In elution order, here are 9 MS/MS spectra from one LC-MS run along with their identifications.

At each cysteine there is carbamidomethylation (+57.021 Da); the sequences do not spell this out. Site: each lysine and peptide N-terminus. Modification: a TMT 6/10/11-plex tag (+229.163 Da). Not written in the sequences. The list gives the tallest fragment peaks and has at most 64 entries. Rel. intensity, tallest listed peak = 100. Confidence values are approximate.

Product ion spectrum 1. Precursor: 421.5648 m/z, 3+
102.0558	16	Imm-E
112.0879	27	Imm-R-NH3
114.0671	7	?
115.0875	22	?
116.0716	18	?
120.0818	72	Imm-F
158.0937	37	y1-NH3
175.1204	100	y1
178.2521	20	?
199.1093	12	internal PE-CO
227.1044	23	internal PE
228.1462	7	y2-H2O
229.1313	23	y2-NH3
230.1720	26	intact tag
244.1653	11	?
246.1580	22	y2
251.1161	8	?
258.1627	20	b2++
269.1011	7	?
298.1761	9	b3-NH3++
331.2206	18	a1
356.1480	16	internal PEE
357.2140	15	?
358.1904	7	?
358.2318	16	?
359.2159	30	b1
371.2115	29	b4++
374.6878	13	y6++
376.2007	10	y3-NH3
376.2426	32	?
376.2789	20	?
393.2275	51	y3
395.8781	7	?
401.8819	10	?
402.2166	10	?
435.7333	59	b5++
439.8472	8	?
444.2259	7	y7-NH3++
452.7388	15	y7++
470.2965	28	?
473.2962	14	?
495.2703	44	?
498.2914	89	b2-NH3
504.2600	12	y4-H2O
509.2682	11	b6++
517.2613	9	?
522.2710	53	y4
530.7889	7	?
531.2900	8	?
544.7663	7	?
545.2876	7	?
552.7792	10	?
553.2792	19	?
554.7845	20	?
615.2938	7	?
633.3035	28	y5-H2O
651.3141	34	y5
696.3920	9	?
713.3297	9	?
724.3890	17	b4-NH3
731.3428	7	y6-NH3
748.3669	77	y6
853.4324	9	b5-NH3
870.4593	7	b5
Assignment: ERPEEFAR (prob. 99%)
Modifications: only the fixed ones | Elemental formula: C52[13C]4H88N15[15N]O17 | Cleavages seen: 7 of 7

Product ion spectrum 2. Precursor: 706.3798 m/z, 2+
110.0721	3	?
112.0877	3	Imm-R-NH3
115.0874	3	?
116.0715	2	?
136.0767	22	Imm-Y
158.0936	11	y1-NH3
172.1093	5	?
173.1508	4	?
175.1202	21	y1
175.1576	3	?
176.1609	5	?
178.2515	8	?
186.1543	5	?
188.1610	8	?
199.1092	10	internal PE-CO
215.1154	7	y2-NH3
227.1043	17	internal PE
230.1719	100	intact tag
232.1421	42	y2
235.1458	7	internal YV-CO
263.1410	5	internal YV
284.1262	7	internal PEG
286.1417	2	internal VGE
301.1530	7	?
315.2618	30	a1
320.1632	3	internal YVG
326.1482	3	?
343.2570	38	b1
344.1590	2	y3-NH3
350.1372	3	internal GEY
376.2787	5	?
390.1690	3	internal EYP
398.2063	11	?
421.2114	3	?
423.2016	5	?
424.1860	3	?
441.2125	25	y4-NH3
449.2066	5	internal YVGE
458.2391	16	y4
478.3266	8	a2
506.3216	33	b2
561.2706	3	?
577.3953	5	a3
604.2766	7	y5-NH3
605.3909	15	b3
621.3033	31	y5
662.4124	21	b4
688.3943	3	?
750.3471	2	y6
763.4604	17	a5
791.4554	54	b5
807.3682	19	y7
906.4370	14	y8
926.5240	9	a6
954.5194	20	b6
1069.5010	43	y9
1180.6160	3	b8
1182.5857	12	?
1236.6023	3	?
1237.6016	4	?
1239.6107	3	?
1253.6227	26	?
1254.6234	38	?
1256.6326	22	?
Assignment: IYVGEYPEGR (prob. 99%)
Modifications: only the fixed ones | Elemental formula: C62[13C]4H99N14[15N]O19 | Cleavages seen: 8 of 9

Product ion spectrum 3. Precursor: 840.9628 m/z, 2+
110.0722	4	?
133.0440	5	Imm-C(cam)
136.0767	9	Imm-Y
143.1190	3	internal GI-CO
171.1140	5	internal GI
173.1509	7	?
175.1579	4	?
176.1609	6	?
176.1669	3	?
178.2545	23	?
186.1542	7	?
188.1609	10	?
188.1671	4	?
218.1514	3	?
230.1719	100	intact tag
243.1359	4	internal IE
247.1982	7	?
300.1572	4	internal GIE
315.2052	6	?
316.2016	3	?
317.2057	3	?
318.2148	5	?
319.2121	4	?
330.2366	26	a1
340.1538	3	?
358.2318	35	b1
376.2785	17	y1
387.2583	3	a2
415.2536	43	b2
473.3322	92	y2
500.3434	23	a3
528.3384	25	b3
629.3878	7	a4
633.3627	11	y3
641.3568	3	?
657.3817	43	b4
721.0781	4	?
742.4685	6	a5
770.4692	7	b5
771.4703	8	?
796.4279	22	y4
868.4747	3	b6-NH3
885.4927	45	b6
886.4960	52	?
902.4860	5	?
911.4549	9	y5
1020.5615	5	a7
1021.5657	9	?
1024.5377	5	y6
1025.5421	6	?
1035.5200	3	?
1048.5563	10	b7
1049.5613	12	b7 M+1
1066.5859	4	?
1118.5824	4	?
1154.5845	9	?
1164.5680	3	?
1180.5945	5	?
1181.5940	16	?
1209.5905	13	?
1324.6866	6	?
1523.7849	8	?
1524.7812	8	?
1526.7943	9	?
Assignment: QGIEIDYCPK (prob. 99%)
Modifications: only the fixed ones | Elemental formula: C69[13C]8H123N15[15N]2O22S | Cleavages seen: 9 of 9

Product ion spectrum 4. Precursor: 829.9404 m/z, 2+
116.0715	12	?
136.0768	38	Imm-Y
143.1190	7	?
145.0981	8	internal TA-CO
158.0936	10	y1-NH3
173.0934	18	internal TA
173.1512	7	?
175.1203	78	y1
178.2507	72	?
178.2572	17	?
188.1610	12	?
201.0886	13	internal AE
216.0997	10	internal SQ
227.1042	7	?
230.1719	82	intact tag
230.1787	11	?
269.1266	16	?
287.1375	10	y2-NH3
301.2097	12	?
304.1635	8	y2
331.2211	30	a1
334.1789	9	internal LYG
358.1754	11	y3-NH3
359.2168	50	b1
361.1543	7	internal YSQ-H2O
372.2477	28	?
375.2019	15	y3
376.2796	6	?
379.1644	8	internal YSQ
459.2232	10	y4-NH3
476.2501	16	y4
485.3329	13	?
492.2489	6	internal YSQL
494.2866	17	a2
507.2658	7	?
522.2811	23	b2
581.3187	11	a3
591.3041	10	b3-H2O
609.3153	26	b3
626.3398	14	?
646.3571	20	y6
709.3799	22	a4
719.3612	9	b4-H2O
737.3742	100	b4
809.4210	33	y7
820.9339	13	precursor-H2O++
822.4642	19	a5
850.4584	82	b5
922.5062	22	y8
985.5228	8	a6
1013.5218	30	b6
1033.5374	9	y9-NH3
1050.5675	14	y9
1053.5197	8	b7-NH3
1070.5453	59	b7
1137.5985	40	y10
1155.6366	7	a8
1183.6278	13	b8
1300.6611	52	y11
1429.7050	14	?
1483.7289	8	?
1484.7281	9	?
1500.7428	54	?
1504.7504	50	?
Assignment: EYSQLYGITAER (prob. 99%)
Modifications: only the fixed ones | Elemental formula: C71[13C]4H116N17[15N]O24 | Cleavages seen: 11 of 11

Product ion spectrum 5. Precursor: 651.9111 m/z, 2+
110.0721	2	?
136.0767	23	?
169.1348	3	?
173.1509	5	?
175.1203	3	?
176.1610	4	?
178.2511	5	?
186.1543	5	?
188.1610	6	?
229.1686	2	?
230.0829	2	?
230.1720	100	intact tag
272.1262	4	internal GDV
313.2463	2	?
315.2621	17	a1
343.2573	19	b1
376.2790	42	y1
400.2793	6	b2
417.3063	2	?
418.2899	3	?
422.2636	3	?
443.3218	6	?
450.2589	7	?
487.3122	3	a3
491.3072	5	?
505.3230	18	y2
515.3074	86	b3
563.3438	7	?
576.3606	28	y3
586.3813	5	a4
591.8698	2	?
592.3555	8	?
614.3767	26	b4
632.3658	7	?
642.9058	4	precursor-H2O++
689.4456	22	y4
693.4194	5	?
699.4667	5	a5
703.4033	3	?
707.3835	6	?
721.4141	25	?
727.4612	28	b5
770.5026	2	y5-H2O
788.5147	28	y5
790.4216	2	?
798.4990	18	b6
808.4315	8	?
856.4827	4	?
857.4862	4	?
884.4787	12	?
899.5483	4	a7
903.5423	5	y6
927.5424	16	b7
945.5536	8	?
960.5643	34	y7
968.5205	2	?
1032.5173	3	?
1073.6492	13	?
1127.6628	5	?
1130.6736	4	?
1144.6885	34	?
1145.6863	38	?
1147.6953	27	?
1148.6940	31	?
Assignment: IGDVLAEK (prob. 99%)
Modifications: only the fixed ones | Elemental formula: C53[13C]8H105N11[15N]2O17 | Cleavages seen: 7 of 7
Likely also present: GYLSAYM[Oxidation]ITDTDK, charge 3, m/z 651.35; its peaks: b2 (450.26); y2 (491.31); b3 (563.34); y3 (592.36); y4 (707.38); b5 (721.41); y5 (808.43); b6 (884.48)

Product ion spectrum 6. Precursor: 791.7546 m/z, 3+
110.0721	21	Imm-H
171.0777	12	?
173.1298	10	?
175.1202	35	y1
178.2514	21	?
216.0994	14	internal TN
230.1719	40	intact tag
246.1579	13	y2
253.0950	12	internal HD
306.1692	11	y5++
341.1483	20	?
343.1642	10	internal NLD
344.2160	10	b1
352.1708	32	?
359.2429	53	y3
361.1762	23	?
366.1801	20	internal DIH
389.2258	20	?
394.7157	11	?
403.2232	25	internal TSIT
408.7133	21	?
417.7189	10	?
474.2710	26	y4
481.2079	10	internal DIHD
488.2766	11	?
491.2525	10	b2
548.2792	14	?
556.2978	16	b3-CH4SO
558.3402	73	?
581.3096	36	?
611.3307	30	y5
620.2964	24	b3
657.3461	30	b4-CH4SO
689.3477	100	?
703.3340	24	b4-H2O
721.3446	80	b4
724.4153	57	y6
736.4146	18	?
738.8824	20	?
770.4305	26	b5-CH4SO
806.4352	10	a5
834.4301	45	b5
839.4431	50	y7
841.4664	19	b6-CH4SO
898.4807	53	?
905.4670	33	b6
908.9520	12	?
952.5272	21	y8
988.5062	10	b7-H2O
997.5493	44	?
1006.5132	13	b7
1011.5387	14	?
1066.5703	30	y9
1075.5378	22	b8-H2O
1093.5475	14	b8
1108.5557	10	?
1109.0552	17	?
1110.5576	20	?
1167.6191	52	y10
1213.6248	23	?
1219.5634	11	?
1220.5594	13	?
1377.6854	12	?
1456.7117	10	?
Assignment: NM[Oxidation]ETIATSITNLDIHDIAR (prob. 99%)
Modifications: oxidation on M2 | Elemental formula: C97[13C]4H170N27[15N]O35S | Cleavages seen: 18 of 18

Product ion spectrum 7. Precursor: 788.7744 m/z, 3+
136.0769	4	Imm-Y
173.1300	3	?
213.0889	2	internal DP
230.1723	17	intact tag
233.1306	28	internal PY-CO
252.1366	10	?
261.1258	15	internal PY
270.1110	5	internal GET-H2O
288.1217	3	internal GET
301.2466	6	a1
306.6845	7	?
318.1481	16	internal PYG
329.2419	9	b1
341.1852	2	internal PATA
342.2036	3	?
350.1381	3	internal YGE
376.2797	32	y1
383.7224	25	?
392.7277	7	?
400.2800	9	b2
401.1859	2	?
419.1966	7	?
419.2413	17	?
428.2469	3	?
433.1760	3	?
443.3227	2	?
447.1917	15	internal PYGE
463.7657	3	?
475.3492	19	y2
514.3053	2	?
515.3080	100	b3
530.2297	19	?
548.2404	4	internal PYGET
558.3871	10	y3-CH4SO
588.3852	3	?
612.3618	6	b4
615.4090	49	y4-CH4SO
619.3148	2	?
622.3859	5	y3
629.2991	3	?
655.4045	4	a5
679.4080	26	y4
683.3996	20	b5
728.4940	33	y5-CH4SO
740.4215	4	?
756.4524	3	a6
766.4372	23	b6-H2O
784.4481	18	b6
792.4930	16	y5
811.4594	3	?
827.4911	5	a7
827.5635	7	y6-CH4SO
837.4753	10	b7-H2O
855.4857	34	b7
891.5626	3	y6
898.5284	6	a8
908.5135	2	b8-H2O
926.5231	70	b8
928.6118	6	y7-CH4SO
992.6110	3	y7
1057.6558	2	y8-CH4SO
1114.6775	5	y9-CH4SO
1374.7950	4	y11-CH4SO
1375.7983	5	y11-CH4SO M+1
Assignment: VADPATAAPYGETVLGM[Oxidation]VK (prob. 99%)
Modifications: oxidation on M17 | Elemental formula: C100[13C]8H176N22[15N]2O32S | Cleavages seen: 15 of 18

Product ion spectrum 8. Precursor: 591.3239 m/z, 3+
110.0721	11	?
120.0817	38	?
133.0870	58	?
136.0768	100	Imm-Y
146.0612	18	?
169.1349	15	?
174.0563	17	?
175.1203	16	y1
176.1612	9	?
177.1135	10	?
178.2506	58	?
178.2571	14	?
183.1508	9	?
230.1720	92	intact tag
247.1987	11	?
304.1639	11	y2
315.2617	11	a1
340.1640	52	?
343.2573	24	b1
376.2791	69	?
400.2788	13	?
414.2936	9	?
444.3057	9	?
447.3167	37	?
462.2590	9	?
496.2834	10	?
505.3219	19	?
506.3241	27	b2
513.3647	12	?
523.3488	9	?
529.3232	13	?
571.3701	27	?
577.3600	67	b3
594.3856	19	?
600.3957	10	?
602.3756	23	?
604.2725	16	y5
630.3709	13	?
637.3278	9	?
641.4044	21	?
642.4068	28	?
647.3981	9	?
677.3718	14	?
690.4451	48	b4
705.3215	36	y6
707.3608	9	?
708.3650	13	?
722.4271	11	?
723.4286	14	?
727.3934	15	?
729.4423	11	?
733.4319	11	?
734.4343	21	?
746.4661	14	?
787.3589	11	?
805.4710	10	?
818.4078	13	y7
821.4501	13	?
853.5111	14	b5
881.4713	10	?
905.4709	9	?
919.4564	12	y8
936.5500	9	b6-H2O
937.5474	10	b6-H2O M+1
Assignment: LYAIYTLTGNEER (prob. 99%)
Modifications: only the fixed ones | Elemental formula: C77[13C]4H127N18[15N]O25 | Cleavages seen: 10 of 12

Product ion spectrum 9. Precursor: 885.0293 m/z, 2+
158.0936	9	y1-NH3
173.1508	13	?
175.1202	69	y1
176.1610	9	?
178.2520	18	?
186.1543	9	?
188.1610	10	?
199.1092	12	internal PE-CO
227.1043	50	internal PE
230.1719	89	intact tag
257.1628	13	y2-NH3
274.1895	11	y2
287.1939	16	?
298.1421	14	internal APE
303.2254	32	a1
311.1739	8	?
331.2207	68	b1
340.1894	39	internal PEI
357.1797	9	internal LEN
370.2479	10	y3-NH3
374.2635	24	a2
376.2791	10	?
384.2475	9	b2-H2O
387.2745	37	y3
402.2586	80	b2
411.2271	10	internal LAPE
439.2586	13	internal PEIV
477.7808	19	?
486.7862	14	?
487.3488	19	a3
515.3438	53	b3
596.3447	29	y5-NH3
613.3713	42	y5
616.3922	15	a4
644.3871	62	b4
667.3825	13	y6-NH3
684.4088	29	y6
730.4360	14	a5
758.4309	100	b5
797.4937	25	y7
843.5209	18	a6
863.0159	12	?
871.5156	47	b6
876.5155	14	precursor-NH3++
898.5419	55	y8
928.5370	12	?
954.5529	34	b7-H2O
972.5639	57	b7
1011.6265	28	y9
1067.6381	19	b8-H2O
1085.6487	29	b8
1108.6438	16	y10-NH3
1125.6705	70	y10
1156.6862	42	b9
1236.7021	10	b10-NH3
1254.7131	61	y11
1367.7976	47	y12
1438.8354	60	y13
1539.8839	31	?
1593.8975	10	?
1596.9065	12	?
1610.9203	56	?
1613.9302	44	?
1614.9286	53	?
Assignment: TALENITLAPEIVR (prob. 99%)
Modifications: only the fixed ones | Elemental formula: C76[13C]4H138N19[15N]O24 | Cleavages seen: 12 of 13

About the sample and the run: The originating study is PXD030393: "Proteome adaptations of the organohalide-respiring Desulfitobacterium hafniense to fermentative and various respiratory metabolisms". Sampled organism(s): Desulfitobacterium hafniense DCB-2. The sample: strain: DCB-2; material: cells; extract: OFF-Gel peptide fraction; fraction: 02. For digestion, trypsin was used. Fragmentation: HCD; instrument: Orbitrap Fusion Lumos.